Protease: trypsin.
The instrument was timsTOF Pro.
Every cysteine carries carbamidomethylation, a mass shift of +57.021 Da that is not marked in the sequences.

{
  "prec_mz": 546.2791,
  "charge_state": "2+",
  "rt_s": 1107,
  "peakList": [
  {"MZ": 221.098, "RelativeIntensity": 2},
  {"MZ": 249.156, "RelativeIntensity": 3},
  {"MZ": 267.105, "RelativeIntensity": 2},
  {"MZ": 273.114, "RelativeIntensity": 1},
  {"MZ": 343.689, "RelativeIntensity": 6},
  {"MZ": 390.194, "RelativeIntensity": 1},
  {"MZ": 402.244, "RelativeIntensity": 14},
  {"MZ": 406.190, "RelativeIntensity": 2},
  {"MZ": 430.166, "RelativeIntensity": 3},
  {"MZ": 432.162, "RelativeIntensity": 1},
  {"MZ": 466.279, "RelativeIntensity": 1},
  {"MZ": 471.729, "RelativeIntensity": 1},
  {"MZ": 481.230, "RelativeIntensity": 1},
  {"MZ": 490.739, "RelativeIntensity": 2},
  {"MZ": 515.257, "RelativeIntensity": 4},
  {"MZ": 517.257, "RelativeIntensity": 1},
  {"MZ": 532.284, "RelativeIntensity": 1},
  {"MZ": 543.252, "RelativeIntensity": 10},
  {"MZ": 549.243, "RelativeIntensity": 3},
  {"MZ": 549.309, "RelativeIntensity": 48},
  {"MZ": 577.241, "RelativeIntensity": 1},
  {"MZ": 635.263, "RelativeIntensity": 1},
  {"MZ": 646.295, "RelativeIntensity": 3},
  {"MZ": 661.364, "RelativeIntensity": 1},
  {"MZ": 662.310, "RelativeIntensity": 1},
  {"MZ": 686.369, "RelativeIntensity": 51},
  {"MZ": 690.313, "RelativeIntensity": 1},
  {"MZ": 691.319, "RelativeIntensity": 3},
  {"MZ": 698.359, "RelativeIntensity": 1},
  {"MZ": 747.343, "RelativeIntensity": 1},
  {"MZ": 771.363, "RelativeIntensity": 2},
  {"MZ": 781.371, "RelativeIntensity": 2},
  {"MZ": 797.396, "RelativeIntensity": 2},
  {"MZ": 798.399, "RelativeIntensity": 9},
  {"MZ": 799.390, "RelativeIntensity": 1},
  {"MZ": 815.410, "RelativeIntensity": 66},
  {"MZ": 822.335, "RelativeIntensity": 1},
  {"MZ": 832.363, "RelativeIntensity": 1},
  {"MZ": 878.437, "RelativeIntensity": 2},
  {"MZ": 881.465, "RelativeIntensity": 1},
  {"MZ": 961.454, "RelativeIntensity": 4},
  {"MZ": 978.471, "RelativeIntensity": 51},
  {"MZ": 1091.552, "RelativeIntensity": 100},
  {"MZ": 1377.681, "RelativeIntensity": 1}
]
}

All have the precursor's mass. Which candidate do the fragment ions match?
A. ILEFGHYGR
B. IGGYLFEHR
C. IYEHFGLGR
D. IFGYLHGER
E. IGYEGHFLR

C, peptide IYEHFGLGR. Matches (b and y ions) = 1 for A, 1 for B, 10 for C, 1 for D and 1 for E.

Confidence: very high, 99%
Matched peaks:
parent	1091.552
y7	815.410
y8	978.471
y6	686.369
y5	549.309
y4	402.244
b4	543.252
y6++	343.689
a4	515.257
y8-NH3	961.454
a2	249.156
int. YEH	430.166
y7-H2O	797.396
int. EH	267.105
b3	406.190
b6	747.343
b5	690.313
y5-NH3	532.284
y8-NH3++	481.230